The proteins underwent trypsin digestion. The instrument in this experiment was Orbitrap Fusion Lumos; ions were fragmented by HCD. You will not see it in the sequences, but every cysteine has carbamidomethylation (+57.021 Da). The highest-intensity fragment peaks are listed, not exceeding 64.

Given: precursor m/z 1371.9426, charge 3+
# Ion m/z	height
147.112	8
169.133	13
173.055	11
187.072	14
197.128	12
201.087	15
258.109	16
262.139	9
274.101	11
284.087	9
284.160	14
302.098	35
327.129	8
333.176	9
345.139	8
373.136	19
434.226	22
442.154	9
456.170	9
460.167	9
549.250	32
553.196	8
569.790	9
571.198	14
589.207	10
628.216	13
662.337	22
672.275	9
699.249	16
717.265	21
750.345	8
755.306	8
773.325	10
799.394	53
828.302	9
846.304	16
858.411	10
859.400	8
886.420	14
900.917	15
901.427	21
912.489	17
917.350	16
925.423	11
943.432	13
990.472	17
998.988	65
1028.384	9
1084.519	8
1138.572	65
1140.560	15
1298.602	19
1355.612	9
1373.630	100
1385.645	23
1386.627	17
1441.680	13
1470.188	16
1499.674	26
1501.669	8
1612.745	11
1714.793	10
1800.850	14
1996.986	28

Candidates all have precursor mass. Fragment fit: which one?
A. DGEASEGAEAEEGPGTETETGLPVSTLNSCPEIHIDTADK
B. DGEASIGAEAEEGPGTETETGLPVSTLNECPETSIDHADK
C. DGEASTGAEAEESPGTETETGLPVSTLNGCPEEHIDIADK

DGEASEGAEAEEGPGTETETGLPVSTLNSCPEIHIDTADK (A). Number of matched b and y ions: 29 for A, 8 for B and 7 for C.

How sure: 99%
Peaks accounted for: 1138.572 is y10, 998.988 is y18(2+), 799.394 is y7, 302.098 is b3, 549.250 is y5, 1996.986 is y18, 1499.674 is y13, 1385.645 is y12, 434.226 is y4, 662.337 is y6, 901.427 is y16(2+)+i, 717.265 is b8, 373.136 is b4, 1298.602 is y11, 912.489 is y8, 990.472 is y18-NH3(2+), 1470.188 is y28(2+), 917.350 is b10, 846.304 is b9, 258.109 is internal GEA, 699.249 is b8-H2O, 201.087 is internal EA, 900.917 is y16(2+), 1800.850 is y16, 284.160 is internal PVS, 571.198 is b6-H2O, 187.072 is internal GE, 628.216 is b7-H2O, 1441.680 is y27(2+), 169.133 is internal PV-CO, 197.128 is internal PV, 1612.745 is y14, 173.055 is b2, 274.101 is a3, 589.207 is b6, 460.167 is b5, 442.154 is b5-H2O, 333.176 is y3, 828.302 is b9-H2O, 1028.384 is b11-H2O, 262.139 is y2, 569.790 is y10(2+), 284.087 is b3-H2O, 750.345 is y13(2+), 147.112 is y1, 345.139 is a4